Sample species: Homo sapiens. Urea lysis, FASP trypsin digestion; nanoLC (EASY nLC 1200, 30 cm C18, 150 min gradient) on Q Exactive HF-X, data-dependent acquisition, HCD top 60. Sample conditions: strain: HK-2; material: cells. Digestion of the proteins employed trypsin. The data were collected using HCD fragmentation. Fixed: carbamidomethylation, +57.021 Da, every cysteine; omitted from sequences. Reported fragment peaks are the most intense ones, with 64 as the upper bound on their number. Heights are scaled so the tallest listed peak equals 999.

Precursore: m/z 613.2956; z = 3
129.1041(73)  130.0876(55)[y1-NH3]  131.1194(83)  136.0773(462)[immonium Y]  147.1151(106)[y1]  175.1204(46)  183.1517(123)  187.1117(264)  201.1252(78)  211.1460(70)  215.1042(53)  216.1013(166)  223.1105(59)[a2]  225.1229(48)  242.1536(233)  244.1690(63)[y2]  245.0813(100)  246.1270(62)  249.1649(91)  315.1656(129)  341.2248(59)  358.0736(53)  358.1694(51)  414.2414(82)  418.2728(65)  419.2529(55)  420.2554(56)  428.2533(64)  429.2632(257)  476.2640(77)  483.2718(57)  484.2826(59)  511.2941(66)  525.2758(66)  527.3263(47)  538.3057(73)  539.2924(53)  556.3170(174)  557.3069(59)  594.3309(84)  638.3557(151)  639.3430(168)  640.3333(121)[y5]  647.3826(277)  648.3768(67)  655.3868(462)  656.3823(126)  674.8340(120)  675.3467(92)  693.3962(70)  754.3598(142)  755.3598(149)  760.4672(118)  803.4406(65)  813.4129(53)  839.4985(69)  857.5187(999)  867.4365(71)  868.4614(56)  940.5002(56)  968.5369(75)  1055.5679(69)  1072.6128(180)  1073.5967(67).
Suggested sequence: YSEIAIQMMMHMQPK [30%] / anything else [70%]
Measured neutral mass: 1836.865 Da